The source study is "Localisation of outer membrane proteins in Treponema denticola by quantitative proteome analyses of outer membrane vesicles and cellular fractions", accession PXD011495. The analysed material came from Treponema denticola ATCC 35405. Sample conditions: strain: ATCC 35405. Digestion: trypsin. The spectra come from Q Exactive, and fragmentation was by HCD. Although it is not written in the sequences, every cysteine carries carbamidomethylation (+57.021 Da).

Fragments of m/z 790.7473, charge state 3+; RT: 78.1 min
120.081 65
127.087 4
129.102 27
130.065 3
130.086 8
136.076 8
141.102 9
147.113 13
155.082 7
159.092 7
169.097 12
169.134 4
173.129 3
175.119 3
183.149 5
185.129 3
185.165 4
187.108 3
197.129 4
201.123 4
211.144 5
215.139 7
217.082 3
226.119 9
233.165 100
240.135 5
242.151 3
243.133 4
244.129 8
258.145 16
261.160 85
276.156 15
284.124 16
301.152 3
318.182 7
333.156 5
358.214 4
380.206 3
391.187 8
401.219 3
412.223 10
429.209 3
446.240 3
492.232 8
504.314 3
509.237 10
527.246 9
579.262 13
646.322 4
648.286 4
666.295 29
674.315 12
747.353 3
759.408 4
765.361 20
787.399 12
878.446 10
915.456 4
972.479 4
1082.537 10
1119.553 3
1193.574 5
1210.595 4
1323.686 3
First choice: IFIPADKDFIQGFIVSSTDEK (confidence 99%)
Modifications: none
Calculated mass: 2369.2155 Da
Cleavages seen: 12 of 20
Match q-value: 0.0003
Protein match: TIGR03545 family protein (TDE_1580, Q73MC9)
Measured neutral mass: 2369.220 Da
Order not shown by the fragments: I1-F2, I3-F9, G12-F13
Interpreted peaks:
233.165 a_2
261.160 b_2
120.081 imm. F
666.295 y_6
129.102 y_1-H2O
765.361 y_7
284.124 internal-PAD
258.145 y_2-H2O
276.156 y_2
579.262 y_5
147.113 y_1
674.315 internal-PADKDF
169.097 internal-PA
1082.537 y_10
412.223 internal-PADK
878.446 y_8
141.102 internal-PA-CO
527.246 internal-PADKD
492.232 y_4
130.086 y_1-NH3
391.187 y_3
244.129 internal-DK
318.182 internal-GFI
1193.574 y_11-NH3
333.156 internal-QGF
211.144 internal-IP
183.149 internal-IP-CO
358.214 internal-FIP
1210.595 y_11
648.286 y_6-H2O
242.151 internal-IQ
217.082 internal-TD
1323.686 y_12
446.240 internal-FIQG
747.353 y_7-H2O
187.108 internal-VS